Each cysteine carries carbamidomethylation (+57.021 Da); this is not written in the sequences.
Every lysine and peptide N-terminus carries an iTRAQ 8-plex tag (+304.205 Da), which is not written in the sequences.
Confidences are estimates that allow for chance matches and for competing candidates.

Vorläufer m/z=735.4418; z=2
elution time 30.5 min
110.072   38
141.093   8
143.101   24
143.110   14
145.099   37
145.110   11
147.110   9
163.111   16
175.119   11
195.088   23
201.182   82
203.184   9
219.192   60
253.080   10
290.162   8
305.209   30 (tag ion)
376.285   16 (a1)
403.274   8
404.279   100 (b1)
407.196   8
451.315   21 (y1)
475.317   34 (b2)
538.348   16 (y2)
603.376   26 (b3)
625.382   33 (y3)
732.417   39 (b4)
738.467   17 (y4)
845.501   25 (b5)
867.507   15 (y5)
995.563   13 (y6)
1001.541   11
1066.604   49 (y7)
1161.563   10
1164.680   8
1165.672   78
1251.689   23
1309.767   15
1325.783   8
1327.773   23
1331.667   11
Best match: VAQEISSK, 0.99
Calculated mass: 1468.8711 Da
Precursor error: -1.4 ppm
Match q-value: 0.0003
Order not shown by the fragments: none

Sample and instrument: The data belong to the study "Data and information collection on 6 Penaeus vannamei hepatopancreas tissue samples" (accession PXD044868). Taxonomy: Penaeus vannamei. Proteolytic enzyme: trypsin. The instrument was Q Exactive HF.